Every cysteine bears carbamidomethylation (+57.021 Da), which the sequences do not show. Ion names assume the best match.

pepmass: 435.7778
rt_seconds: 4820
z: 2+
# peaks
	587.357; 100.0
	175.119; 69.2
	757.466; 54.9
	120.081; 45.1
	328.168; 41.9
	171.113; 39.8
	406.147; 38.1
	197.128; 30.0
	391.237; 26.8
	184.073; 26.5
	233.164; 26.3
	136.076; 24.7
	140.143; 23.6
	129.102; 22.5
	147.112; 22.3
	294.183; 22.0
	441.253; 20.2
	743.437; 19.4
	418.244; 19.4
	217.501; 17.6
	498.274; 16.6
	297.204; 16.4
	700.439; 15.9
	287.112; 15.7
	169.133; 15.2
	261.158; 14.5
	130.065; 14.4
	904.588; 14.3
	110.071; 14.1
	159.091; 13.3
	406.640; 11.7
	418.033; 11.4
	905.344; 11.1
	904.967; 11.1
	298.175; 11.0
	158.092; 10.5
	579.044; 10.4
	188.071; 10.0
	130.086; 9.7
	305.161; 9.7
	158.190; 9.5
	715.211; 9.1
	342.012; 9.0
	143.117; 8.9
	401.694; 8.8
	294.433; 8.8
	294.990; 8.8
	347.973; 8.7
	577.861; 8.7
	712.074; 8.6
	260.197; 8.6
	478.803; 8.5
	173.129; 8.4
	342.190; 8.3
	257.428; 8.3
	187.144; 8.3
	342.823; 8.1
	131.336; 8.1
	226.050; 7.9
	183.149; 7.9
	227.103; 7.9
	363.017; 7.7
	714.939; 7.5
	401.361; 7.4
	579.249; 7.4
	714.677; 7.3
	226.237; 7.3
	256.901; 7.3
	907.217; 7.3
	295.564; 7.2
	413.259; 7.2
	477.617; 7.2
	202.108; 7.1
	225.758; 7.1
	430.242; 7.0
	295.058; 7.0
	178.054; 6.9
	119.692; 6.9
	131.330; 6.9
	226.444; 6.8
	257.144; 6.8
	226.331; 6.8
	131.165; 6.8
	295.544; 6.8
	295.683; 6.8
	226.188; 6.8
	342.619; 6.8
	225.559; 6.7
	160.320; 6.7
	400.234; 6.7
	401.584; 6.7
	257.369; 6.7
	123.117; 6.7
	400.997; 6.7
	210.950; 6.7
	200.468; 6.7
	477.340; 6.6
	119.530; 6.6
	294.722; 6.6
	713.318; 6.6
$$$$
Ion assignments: y1 147.112 | y2 260.197 | y3 391.237 | y5 587.357 | y5^2 294.183 | y6 700.439 | y7 757.466 | b2 171.113 | y1-H2O 129.102 | y1-NH3 130.086 | a2 143.117 | int PVM 328.168 | int LPVM 441.253
Peptide call: IGLPVMIK (confidence 99%)
Modifications: none
Elemental formula: C41H75N9O9S
Calculated monoisotopic mass: 869.5408 Da
Explained intensity: 28%
Source protein: Acetyl CoA carboxylase (A0A0F7SL53)
Protein positions: 223-230
Order taken from the database: P4-V5

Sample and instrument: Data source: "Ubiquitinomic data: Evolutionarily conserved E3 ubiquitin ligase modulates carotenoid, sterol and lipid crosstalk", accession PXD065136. The sample material stems from Phaffia rhodozyma. Sample details: strain: CBS 6938; genotype: wild type; material: cells; time: 12 h culture; extract: K-ε-GG ubiquitin remnant peptide enrichment. Enzyme: trypsin. Mass spectrometer Q Exactive HF-X, fragmentation HCD.